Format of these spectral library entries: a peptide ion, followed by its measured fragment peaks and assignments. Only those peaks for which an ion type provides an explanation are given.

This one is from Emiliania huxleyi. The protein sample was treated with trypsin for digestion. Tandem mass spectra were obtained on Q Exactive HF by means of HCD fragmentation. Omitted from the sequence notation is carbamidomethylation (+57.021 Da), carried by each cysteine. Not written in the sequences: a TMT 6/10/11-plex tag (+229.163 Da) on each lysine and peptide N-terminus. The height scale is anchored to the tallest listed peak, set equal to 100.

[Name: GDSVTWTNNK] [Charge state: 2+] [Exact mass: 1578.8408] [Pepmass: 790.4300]
   Ion m/z  Intensity annotation
   159.092          3 W immonium
   230.170        100 cleaved tag
   259.197          4        a_1
   287.192         10        b_1
   288.135          2 internal-TW
   359.249          2    y_1-NH3
   376.276         20        y_1
   402.219         49        b_2
   461.256          7        a_3
   471.240          3    b_3-H2O
   473.292          3    y_2-NH3
   488.248          1 internal-VTWT
   489.251         22        b_3
   490.319          9        y_2
   560.324         17        a_4
   570.309          3    b_4-H2O
   587.337          2    y_3-NH3
   588.319         17        b_4
   604.362         10        y_3
   661.371          3        a_5
   671.356          8    b_5-H2O
   689.367         10        b_5
   705.409         10        y_4
   781.420          2 precursor-H2O++
   781.916          3 precursor-NH3++
   847.451          4        a_6
   857.433          2    b_6-H2O
   875.446          3        b_6
   891.488          7        y_5
   958.485          2    b_7-H2O
   975.508          2    y_6-NH3
   976.494          2        b_7
   992.536          7        y_6
  1178.634          2        y_8
How sure: firm

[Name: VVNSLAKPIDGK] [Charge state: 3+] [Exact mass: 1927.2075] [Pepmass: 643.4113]
   Ion m/z  Intensity annotation
   230.170        100 cleaved tag
   301.244         16        a_1
   329.239         25        b_1
   376.276          6        y_1
   400.312          3        a_2
   428.307         10        b_2
   429.304          2 internal-AK
   433.298         48        y_2
   514.355          1        a_3
   542.350          7        b_3
   548.325          8        y_3
   558.365          1      y_6++
   585.885         10      b_7++
   593.882          2      y_7++
   601.388          3        a_4
   611.371          1    b_4-H2O
   629.383          9        b_4
   629.417          1 internal-SLAK
   661.408          2        y_4
   714.471          1        a_5
   742.467          5        b_5
   748.466          3     b_10++
   758.461         13        y_5
   813.504          5        b_6
How sure: firm

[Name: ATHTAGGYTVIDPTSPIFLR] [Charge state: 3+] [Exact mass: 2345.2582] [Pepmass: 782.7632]
   Ion m/z  Intensity annotation
   110.072         20 H immonium
   120.081          6 F immonium
   136.076         29 Y immonium
   171.113          6 internal-PT-CO
   173.129         11 internal-TV-CO
   175.119         17        y_1
   183.113          7 internal-TV-H2O
   199.108          8 internal-PT
   201.123          9 internal-TV
   230.170        100 cleaved tag
   270.161         34      b_3++
   273.212         10        a_1
   301.207         14        b_1
   311.679         54  b_4-H2O++
   320.685         44      b_4++
   347.198         25  b_5-H2O++
   356.203         15      b_5++
   375.709         14  b_6-H2O++
   384.714         34      b_6++
   399.227          6 internal-TSPI
   402.255         30        b_2
   404.219         25  b_7-H2O++
   413.225         66      b_7++
   494.756         11      b_8++
   511.319          9        a_3
   536.275         66  b_9-H2O++
   539.314         23        b_3
   640.362         12        b_4
   645.408         13        y_5
   732.441          7        y_6
   825.442          8        b_7
   930.541         55        y_8
How sure: firm

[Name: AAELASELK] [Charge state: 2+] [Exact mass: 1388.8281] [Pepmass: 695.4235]
   Ion m/z  Intensity annotation
   173.092          2 internal-AE-CO
   201.087          2 internal-AE
   230.170        100 cleaved tag
   273.212         16        a_1
   301.207         25        b_1
   344.249          6        a_2
   372.245         17        b_2
   376.276         37        y_1
   473.292          9        a_3
   489.360         16        y_2
   501.287         30        b_3
   586.376          4        a_4
   600.392          3    y_3-H2O
   614.371         14        b_4
   618.402          4        y_3
   685.409          8        b_5
   705.435          7        y_4
   772.440          4        b_6
   776.472          5        y_5
   883.471          2    b_7-H2O
   889.556          4        y_6
   901.482          6        b_7
  1014.565          2        b_8
  1089.632          2        y_8
How sure: firm